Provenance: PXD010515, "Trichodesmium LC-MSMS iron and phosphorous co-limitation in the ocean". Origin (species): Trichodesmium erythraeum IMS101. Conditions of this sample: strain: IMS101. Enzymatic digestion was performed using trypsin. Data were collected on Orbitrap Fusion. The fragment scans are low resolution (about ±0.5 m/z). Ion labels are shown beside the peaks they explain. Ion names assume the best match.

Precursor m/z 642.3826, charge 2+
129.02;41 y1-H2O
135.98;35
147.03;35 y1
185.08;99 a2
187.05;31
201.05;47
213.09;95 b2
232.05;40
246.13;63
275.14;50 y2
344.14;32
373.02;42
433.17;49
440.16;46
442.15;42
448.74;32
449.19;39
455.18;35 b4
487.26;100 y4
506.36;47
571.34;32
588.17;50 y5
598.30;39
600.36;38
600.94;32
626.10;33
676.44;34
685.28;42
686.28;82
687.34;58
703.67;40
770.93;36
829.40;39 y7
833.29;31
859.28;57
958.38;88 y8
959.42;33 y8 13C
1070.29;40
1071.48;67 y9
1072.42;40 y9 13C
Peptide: VLIELQTPDKK [99%]
Mods: none | Cleavages seen: 7 of 10 | Protein: DUF3155 domain-containing protein (Tery_3913, Q10XS9) | Protein positions: 90-100 | Neutral mass: 1282.751 Da | Order taken from the database: V1-L2, L5-Q6, P8-D9